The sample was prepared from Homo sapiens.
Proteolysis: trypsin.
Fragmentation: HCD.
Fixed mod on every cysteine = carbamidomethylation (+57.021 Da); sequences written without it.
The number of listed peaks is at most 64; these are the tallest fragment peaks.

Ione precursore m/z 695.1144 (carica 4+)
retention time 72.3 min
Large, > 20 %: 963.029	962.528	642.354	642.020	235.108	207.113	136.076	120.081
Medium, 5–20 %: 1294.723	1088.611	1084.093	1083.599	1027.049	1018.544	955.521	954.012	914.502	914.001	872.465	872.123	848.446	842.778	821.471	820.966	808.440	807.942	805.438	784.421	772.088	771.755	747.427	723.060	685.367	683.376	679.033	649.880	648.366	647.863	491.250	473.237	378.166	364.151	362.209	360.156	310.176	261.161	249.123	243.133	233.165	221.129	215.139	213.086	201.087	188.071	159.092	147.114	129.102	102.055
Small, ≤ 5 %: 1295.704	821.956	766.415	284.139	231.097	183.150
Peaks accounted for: immonium Y = 136.076; y16(2+) iso1 = 963.029; a2 = 207.113; y16(2+) = 962.528; b2 = 235.108; y16(3+) iso1 = 642.354; immonium F = 120.081; y16(3+) = 642.020; y17(2+) = 1027.049; y19(3+) iso1 = 772.088; y20(3+) = 805.438; y22(3+) iso1 = 872.465; int TF = 249.123; int TF-28 = 221.129; y21(3+) = 848.446; int LE = 243.133; y2 = 310.176; y1-18 = 129.102; int FL = 261.161; y9 = 1083.599; int ETF-18 = 360.156; immonium W = 159.092; y19(3+) = 771.755; b3 = 364.151; int LE-28 = 215.139; y8 = 955.521; int FL-28 = 233.165; y14(2+) iso1 = 821.471; y11 = 1294.723; immonium E = 102.055; y15(2+) iso1 = 914.502; y1 = 147.114; y13(2+) = 747.427; int AE = 201.087; y17-17(2+) = 1018.544; int TFL = 362.209; int ET-18 = 213.086; int ETF = 378.166; y11(2+) iso1 = 648.366; y11(2+) = 647.863; y12(2+) = 683.376; y14(2+) = 820.966; y16-17(2+) = 954.012; y22(3+) = 872.123; y15(2+) = 914.001; int ETFL = 491.250; int PW = 284.139; int ET = 231.097
Matches:
1. YAETFLEPWFKAPNKGTFQIVYK: 0.99
Monoisotopic mass: 2776.4265 Da; Backbone bonds with an ion: 15 of 22; Taxon: Homo sapiens; Neutral mass: 2776.428 Da